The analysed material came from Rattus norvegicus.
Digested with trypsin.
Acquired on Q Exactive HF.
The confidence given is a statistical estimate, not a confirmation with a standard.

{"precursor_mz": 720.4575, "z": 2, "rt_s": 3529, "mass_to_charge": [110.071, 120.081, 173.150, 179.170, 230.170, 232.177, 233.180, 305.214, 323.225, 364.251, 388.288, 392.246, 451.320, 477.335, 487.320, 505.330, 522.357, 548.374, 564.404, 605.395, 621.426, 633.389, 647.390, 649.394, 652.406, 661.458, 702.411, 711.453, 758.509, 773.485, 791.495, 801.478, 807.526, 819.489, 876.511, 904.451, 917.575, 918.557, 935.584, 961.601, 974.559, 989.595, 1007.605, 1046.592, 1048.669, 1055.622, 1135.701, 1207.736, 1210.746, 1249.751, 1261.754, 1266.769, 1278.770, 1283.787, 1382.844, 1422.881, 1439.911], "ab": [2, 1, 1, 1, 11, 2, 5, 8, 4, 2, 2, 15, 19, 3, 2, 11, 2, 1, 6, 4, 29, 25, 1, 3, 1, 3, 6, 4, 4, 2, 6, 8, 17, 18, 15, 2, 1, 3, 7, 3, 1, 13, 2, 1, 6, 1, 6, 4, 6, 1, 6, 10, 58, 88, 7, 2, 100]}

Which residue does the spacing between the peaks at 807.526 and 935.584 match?
A residue mass of 128.059, that of glutamine (Q), matches the observed gap of 128.058.

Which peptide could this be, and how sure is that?
(tmtpro)-SLQSVGLK(tmtpro) (prob. 0.99)

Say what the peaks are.
whole tag 305.21
a1 364.25
b1 392.25
y1 451.32
a2 477.34
b2-H2O 487.32
b2 505.33
y2 564.40
a3 605.40
y3 621.43
b3 633.39
b4-H2O 702.41
parent-H2O++ 711.45
a5 791.50
b5-H2O 801.48
y5 807.53
b5 819.49
b6 876.51
y6-H2O 917.58
y6-NH3 918.56
y6 935.58
a7 961.60
b7 989.60
y7 1048.67
parent 1439.91

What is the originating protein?
Kynurenine--oxoglutarate transaminase 1 (Kyat1, Q08415), residues 323 to 330.

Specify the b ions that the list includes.
b1, b2, b3, b5, b6 and b7.